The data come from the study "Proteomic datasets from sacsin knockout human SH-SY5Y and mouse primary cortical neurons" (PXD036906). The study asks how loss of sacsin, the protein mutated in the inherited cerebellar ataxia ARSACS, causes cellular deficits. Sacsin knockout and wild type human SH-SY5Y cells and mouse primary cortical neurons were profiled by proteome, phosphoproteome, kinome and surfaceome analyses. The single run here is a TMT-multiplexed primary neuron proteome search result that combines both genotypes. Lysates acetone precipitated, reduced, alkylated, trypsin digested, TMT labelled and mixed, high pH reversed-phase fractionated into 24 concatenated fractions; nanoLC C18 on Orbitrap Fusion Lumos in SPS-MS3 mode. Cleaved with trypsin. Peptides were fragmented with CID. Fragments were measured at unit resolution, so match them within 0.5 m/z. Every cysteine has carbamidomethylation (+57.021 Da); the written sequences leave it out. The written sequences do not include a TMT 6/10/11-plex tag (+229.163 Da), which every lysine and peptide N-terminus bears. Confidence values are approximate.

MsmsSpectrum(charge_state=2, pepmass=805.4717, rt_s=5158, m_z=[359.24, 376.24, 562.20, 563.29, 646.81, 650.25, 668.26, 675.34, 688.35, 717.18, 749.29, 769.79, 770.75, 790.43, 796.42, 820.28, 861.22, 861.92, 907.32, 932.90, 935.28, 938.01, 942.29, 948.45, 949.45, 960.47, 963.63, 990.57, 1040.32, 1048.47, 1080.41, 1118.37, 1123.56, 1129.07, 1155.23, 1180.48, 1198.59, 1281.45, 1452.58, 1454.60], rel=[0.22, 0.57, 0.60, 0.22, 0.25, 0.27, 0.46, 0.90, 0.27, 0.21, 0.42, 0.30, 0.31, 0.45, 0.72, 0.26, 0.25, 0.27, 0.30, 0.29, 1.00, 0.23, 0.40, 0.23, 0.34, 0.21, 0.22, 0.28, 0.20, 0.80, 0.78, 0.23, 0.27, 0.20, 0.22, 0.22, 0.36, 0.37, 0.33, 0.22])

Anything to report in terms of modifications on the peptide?
None to report.

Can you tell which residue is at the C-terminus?
That is lysine (K).

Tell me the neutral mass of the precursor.
The m/z less the proton mass (1.00728), all multiplied by 2, is 1608.929 Da.

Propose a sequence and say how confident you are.
1. VYSAVADLWK	99%

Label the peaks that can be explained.
y1	376.24
y2	562.20
y3	675.34
y4	790.43
y5	861.22
y6	960.47
y8	1118.37
y9	1281.45
b4	650.25
b5	749.29
b6	820.28
b7	935.28
b8	1048.47
y1-NH3	359.24
precursor-H2O++	796.42
y2 isotope	563.29

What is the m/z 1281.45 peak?
Ion: y9. m/z: 1281.45. Corresponds to the last 9 residues (YSAVADLWK), charge 1+.

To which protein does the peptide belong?
Cyclic GMP-AMP phosphodiesterase SMPDL3A (Smpdl3a, P70158), residues 164 to 173.

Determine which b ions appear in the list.
b4, b5, b6, b7 and b8.